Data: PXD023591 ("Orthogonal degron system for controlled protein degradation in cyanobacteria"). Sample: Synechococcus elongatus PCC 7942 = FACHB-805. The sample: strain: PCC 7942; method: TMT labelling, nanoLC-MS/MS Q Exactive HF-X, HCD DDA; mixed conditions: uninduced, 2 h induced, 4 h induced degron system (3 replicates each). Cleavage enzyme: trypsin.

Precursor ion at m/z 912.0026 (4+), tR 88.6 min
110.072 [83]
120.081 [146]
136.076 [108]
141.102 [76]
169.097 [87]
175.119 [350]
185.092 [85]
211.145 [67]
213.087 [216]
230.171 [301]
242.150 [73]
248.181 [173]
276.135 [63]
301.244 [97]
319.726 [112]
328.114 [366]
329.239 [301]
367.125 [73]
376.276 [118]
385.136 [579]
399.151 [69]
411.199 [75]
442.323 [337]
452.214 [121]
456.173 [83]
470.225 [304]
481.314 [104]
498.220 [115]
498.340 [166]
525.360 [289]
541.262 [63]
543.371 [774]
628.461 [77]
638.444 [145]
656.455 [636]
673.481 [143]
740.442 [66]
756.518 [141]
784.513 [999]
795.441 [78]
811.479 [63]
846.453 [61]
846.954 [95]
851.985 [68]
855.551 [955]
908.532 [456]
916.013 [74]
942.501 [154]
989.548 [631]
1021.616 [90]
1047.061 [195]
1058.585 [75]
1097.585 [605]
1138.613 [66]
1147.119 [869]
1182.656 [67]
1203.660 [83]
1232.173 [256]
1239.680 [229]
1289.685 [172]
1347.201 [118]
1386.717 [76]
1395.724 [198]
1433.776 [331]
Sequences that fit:
1. (tmt)-VITLQAPDDGIVTDFQIRPGEEIPANQPLLR: secure, 99%
Modifications: a TMT 6/10/11-plex tag on the N-terminus; Calculated mass: 3643.9777 Da; Intensity explained: 88%; Bonds covered: 24 of 30; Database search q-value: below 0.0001; Order not shown by the fragments: P19-E22, N26-Q27, P28-L30
Assigned peaks: 120.081: imm(F); 141.102: internal AP-CO; 169.097: internal AP; 175.119: y1; 185.092: internal PD-CO; 211.145: internal IP; 213.087: internal PD; 230.171: cleaved tag; 242.150: internal LQ; 276.135: internal FQ; 301.244: a1; 328.114: internal PDD; 329.239: b1; 385.136: internal PDDG; 399.151: internal APDD; 411.199: internal PANQ; 442.323: b2; 481.314: y4-NH3; 498.220: internal PDDGI; 498.340: y4; 525.360: b3-H2O; 543.371: b3; 628.461: a4; 638.444: b4-H2O; 656.455: b4; 740.442: y6; 756.518: a5; 784.513: b5; 795.441: y14^2; 811.479: y7; 851.985: y15^2; 855.551: b6; 908.532: y8; 916.013: y16^2; 989.548: y17^2; 1021.616: y9; 1047.061: y18^2; 1097.585: y19^2; 1138.613: y20-NH3^2; 1147.119: y20^2; 1182.656: b9; 1203.660: y21^2; 1232.173: y22^2; 1239.680: b10; 1289.685: y23^2; 1347.201: y24^2; 1386.717: y25-H2O^2; 1395.724: y25^2; 1433.776: y13